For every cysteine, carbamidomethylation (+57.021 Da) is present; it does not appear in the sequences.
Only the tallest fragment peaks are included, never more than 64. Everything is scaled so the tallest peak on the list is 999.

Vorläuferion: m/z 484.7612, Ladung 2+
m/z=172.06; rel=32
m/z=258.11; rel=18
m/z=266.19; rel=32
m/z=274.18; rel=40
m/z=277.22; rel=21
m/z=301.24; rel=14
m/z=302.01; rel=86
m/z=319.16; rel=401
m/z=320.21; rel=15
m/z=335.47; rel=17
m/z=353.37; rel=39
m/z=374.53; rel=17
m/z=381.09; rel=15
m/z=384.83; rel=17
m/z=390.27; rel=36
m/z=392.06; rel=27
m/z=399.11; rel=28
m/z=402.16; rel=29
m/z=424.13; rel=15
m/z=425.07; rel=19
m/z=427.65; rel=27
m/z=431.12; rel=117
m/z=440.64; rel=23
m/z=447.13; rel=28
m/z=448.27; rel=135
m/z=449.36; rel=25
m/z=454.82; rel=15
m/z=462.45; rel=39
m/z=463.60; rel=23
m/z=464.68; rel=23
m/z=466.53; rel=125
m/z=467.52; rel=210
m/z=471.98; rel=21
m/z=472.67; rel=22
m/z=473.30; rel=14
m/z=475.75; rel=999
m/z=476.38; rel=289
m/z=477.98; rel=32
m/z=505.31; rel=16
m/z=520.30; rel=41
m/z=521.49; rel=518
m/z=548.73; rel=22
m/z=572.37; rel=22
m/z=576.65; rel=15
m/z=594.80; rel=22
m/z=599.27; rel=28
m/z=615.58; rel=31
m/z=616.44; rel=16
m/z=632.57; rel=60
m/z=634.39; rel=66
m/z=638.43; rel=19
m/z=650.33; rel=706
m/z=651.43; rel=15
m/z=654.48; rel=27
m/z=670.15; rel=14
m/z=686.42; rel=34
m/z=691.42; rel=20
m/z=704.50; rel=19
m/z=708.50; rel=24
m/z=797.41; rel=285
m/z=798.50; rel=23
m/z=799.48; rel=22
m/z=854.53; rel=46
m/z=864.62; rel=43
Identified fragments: 266.19 -> y2 +LK[Label:13C(6)] | 353.37 -> y3 +S | 521.49 -> y5 +PA | 650.33 -> y6 +E | 797.41 -> y7 +F | 854.53 -> y8 +G | 172.06 -> b2 +NG | 319.16 -> b3 +F | 448.27 -> b4 +E | 302.01 -> b3-NH3 | 431.12 -> b4-NH3 | 599.27 -> b6-NH3 | 686.42 -> b7-NH3 | 475.75 -> p-H2O++ | 449.36 -> b4 13C | 651.43 -> y6 13C
Top hit: NGFEPASLK[Label:13C(6)] (confidence 0.99)
Mods: a heavy SILAC label on K9; Mass error: +0.8 ppm; Share of listed intensity explained: 67%; Bond coverage: 6 of 8; Protein: Myosin-9 (Myh9, Q8VDD5); Neutral mass: 967.508 Da

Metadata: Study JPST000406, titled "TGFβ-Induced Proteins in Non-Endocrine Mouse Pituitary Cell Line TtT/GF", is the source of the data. The sample analysed here came from Mus musculus. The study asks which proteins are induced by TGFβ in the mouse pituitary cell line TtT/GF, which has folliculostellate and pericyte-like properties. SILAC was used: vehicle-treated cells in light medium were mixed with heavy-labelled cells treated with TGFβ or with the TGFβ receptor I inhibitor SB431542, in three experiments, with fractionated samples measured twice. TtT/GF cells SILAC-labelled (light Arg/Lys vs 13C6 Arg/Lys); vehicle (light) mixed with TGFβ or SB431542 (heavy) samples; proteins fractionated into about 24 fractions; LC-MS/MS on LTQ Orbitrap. Experimental condition: strain: TtT/GF; material: cultured cells; silac mix: vehicle (light) and TGFβ (heavy); fraction: fraction 9. Cleavage enzyme: trypsin. MS used: LTQ Orbitrap. Fragments were measured at unit resolution, so match them within 0.5 m/z.